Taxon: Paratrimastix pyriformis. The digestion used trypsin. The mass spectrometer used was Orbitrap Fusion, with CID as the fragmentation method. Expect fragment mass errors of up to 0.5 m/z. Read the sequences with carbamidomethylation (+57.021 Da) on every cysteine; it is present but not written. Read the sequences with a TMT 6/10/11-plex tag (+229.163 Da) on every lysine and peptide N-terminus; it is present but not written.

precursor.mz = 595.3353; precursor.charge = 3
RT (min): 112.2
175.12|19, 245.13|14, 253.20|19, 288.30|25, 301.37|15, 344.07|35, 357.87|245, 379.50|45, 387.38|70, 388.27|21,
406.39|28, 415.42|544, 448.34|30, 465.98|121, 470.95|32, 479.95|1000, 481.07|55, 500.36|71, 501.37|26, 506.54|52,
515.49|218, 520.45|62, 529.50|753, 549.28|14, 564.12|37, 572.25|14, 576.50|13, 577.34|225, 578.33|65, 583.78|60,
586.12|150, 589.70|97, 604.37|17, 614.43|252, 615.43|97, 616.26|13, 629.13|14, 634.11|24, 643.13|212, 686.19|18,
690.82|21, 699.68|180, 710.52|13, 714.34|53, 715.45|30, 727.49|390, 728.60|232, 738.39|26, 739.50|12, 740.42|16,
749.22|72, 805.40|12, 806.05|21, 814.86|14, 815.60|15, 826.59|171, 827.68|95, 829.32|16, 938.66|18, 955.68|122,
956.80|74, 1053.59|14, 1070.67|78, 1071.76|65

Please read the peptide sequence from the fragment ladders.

The neutral mass of the precursor (m/z 595.3353, 3+) is 1782.984 Da.

y series | from C-terminus | start H2O + H+ (19.018):
y2 288.30: +269.28 = a gap, perhaps L/I + R
y3 387.38: +99.08 = V
y4 500.36: +112.98 = L/I
y5 614.43: +114.07 = N
y6 727.49: +113.06 = L/I
y7 826.59: +99.10 = V
y8 955.68: +129.09 = E
y9 1070.67: +114.99 = D
Gap from the last y ion to MH+: 713.32 = an unresolved gap

Series: b; read from: N-terminus; start: a proton (1.007):
b2 448.34: +447.33 = a gap, perhaps A + F, or A + M(+15.99), or M + S, after taking off the terminal +229.16
b3 577.34: +129.00 = E
b4 714.34: +137.00 = H

The steps fix [447.33 Da]EHDEVLNLV[269.28 Da], where a mass stands for residues that they leave open. Any L could be I.

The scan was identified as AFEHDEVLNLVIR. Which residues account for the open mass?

Gap 447.33 -> [+229.1629]-AF (447.268)
Gap 269.28 -> IR (269.185)
Peptide mass: 1782.983 Da (calculated).

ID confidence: 99%
Matched peaks: 288.30 (y2 +IR); 387.38 (y3 +V); 500.36 (y4 +L); 614.43 (y5 +N); 727.49 (y6 +L); 826.59 (y7 +V); 955.68 (y8 +E); 1070.67 (y9 +D); 448.34 (b2 +AF); 577.34 (b3 +E); 714.34 (b4 +H); 357.87 (b4(2+)); 415.42 (b5(2+) +D); 479.95 (b6(2+) +E); 529.50 (b7(2+) +V); 586.12 (b8(2+) +L); 643.13 (b9(2+) +N); 699.68 (b10(2+) +L); 749.22 (b11(2+) +V); 470.95 (b6-18(2+)); 520.45 (b7-18(2+)); 589.70 (p-18(3+)); 388.27 (y3 iso1); 501.37 (y4 iso1); 578.33 (b3 iso1); 615.43 (y5 iso1); 715.45 (b4 iso1); 728.60 (y6 iso1); 827.68 (y7 iso1); 956.80 (y8 iso1); 1071.76 (y9 iso1)